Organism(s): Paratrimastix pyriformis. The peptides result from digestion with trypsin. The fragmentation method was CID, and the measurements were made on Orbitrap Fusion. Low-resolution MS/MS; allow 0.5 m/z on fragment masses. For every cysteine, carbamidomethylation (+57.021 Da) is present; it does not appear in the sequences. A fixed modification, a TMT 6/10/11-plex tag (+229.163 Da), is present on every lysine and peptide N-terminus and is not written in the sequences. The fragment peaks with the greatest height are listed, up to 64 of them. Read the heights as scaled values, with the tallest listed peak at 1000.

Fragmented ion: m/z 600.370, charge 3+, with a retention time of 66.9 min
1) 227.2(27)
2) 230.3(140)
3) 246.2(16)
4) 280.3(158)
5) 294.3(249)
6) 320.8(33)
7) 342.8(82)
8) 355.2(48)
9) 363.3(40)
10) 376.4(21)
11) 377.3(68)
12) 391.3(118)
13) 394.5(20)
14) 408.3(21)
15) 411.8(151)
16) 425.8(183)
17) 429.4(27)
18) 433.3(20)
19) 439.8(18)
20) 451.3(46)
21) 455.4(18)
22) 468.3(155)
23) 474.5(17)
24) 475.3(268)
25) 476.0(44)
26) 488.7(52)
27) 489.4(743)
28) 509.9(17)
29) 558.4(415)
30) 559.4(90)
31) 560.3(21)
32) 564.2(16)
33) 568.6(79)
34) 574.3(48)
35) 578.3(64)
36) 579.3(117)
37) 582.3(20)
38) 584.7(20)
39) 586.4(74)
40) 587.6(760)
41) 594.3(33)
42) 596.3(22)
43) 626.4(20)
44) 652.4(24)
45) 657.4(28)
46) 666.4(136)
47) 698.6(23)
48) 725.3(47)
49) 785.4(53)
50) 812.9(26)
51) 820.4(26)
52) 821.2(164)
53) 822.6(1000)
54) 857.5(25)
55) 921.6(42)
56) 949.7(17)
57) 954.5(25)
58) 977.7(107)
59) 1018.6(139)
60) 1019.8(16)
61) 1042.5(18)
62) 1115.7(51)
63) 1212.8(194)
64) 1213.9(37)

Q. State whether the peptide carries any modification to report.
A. Negative.

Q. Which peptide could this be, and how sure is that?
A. KPPPVPEQPPVR (confidence 99%)

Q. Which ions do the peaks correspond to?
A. 822.6 y_7+; 587.6 b_1+; 489.4 b_5++; 558.4 y_10++; 294.3 b_1++; 1212.8 y_11+; 468.3 y_4+; 411.8 y_7++; 1018.6 y_9+; 666.4 b_8++; 391.3 b_3++; 977.7 b_5+; 342.8 b_2++; 1115.7 y_10+; 725.3 y_6+; 451.3 y_4-NH3+; 921.6 y_8+; 363.3 y_6++; 1213.9 y_11+ M+1; 596.3 y_5+; 1019.8 y_9+ M+1

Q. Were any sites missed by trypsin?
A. No missed cleavages.

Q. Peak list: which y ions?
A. y4, y5, y6, y7, y8, y9, y10 and y11.

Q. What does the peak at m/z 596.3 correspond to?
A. It is y_5+ at m/z 596.3: the last 5 residues (QPPVR), charge 1+.

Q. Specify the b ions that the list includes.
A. b1, b2, b3, b5 and b8.